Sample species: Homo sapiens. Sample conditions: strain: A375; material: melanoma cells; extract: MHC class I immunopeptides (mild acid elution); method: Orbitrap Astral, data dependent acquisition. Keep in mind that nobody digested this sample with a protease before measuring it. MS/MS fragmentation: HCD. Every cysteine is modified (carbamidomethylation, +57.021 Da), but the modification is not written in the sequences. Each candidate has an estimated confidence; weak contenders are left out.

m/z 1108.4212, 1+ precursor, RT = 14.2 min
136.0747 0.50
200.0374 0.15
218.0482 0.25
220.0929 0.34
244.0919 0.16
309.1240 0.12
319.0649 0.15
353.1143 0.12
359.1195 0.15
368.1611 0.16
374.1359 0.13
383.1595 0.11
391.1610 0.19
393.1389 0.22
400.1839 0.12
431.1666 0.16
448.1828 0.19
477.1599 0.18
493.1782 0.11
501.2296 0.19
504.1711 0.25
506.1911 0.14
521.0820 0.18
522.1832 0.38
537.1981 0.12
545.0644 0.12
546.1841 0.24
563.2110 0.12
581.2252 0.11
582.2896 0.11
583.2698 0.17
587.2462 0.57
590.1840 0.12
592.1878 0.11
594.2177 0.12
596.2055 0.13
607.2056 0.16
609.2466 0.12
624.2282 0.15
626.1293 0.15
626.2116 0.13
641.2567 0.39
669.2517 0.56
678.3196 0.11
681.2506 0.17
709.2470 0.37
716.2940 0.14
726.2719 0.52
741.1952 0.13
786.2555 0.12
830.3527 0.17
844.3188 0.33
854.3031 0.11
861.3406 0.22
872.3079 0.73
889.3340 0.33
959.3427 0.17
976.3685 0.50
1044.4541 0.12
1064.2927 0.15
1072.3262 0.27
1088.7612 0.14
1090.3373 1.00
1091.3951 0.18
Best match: YDNEFGYSN [0.99]
Formula: C49H61N11O19; Monoisotopic mass: 1107.4145 Da; Bond coverage: 6 of 8; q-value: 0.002; From protein: Glyceraldehyde-3-phosphate dehydrogenase (GAPDH, P04406); Observed mass: 1107.414 Da; Residues the ladder does not order: Y1-N3
What each peak is: Imm-Y 136.07; y2 220.09; internal NE 244.09; internal DNE 359.12; internal FGY 368.16; y3 383.16; internal NEF 391.16; b3 393.14; internal NEFG 448.18; b4-H2O 504.17; internal DNEF 506.19; b4 522.18; y5 587.25; a5 641.26; b5 669.25; b6-NH3 709.25; y6 716.29; b6 726.27; a7 861.34; b7-NH3 872.31; b7 889.33; b8-NH3 959.34; b8 976.37; parent-NH3 1091.40